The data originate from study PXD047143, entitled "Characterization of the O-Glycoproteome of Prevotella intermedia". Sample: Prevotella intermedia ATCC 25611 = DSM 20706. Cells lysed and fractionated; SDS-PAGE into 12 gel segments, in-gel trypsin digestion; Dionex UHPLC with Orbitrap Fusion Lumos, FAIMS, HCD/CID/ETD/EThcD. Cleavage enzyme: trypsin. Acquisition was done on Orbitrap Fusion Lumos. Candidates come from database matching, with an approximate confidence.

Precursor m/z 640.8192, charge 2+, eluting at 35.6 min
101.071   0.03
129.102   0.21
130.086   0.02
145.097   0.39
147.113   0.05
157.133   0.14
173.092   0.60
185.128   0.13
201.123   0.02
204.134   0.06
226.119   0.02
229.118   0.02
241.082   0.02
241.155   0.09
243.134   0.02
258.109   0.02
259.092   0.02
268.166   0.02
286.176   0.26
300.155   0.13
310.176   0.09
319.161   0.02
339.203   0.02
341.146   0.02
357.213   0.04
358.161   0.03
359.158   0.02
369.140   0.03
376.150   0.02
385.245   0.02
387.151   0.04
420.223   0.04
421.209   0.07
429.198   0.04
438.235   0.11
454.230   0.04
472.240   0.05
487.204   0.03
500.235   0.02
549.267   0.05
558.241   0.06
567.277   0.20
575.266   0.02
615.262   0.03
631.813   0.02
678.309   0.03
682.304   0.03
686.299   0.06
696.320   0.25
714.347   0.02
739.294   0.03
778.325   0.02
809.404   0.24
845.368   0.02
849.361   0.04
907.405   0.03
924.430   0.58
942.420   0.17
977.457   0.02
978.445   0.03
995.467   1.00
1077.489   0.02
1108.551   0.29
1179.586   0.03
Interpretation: TAIADIEEQYK (prob. 0.99)
Formula: C56H89N13O21
Theoretical neutral mass: 1279.6296 Da
Mass error: -4.5 ppm
Explained intensity: 88%
Backbone bonds with an ion: 10 of 10
Residues whose order the peaks leave open: none
Explained peaks: 101.071 is Imm-Q, 129.102 is y1-H2O, 130.086 is y1-NH3, 145.097 is a2, 147.113 is y1, 157.133 is internal AI-CO, 173.092 is b2, 185.128 is internal AI, 201.123 is internal DI-CO, 229.118 is internal DI, 241.082 is internal EE-H2O, 243.134 is internal IE, 258.109 is internal EQ, 259.092 is internal EE, 268.166 is b3-H2O, 286.176 is b3, 300.155 is internal IAD, 310.176 is y2, 339.203 is b4-H2O, 357.213 is b4, 358.161 is internal DIE, 369.140 is internal EEQ-H2O, 387.151 is internal EEQ, 420.223 is y3-H2O, 421.209 is y3-NH3, 429.198 is internal ADIE, 438.235 is y3, 454.230 is b5-H2O, 472.240 is b5, 487.204 is internal DIEE, 500.235 is internal IEEQ, 549.267 is y4-H2O, 567.277 is y4, 631.813 is prec-H2O++, 678.309 is y5-H2O, 696.320 is y5, 809.404 is y6, 907.405 is y7-NH3, 924.430 is y7, 977.457 is y8-H2O, 978.445 is y8-NH3, 995.467 is y8, 1108.551 is y9, 1179.586 is y10